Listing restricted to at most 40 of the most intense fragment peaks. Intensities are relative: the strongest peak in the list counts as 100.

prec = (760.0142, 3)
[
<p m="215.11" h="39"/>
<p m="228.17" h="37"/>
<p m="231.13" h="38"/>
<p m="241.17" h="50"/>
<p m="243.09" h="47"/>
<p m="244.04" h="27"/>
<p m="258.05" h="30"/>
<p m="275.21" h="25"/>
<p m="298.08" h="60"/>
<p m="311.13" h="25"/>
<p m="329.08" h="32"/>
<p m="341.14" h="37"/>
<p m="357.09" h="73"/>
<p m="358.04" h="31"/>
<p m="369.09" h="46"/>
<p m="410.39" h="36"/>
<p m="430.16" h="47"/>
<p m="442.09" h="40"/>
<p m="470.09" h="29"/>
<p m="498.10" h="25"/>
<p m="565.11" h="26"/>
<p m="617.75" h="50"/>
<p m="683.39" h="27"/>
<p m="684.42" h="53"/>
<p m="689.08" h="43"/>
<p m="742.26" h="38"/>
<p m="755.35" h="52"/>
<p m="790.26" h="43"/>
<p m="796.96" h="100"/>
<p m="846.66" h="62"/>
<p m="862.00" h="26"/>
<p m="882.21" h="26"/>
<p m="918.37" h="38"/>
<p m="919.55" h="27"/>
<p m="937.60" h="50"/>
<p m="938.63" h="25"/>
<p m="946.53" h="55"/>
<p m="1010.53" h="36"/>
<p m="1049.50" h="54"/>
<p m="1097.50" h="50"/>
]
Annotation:
689.08	y7+
790.26	y8+
937.60	y9+
1097.50	y10+
617.75	y11++
683.39	y12++
796.96	y15++
846.66	y16++
882.21	y17++
946.53	y18++
1010.53	y20++
228.17	y2-H2O+
298.08	b3-H2O+
369.09	b4-H2O+
498.10	b5-H2O+
231.13	a2+
938.63	y9+ 13C
Hits:
#1 EEGAEAVGGIMHC(cam)FTGSAEVAR | 99%
Modifications: carbamidomethylation on C13
Formula: C94H148N28O34S2
Mass error: +2.3 ppm

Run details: Taxonomy: Bacillus subtilis subsp. subtilis NCIB 3610 = ATCC 6051 = DSM 10. Sample conditions: strain: NCIB 3610; material: pellicle biofilm cells; time: 32 h. The digest was prepared with trypsin. Spectra were acquired by HCD fragmentation. MS2 resolution: low (0.5 m/z tolerance).